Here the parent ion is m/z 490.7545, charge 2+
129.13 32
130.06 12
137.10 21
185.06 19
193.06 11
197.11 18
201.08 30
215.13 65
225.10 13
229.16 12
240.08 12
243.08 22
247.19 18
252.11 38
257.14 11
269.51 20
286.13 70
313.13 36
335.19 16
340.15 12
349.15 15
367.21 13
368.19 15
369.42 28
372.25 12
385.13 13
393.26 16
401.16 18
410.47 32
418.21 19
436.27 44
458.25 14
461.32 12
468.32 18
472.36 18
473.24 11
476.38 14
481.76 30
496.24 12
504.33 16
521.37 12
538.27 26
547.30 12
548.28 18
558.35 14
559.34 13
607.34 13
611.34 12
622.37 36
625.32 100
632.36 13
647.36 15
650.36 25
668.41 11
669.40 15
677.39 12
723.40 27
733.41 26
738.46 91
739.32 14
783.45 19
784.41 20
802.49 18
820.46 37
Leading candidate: EIISHDTR[Label:13C(6)15N(4)] (0.99)
Modified residues: a heavy SILAC label on R8; Monoisotopic mass: 979.4962 Da; Error: -1.8 ppm; Share of listed intensity explained: 35%; Backbone bonds with an ion: 6 of 7; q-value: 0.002; Protein: NADH-cytochrome b5 reductase 3 (CYB5R3, P00387); Protein positions: 51-58; Protein's organism: Homo sapiens; Order not shown by the fragments: E1-I2
Fragment matches: 625.32 -> y_5+; 738.46 -> y_6+; 286.13 -> y_2+; 215.13 -> a_2+; 313.13 -> y_5++; 481.76 -> parent-H2O++; 538.27 -> y_4+; 243.08 -> b_2+; 185.06 -> y_1+; 401.16 -> y_3+; 739.32 -> y_6+ M+1; 225.10 -> b_2-H2O+; 677.39 -> b_6-H2O+

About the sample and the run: Sample from Homo sapiens. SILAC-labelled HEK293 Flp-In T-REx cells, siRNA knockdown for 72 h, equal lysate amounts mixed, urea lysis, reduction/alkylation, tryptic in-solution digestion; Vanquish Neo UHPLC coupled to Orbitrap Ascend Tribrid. Conditions of this sample: strain: HEK293 Flp-In T-REx; material: whole cell lysate; medium: SILAC DMEM high glucose with 10% dialyzed FBS; time: 72 h after siRNA transfection; silac mix: TRABD siRNA versus non-targeting siRNA. Digestion of the proteins employed trypsin. The spectra come from Orbitrap Ascend, and fragmentation was by HCD. Expect fragment mass errors of up to 0.5 m/z.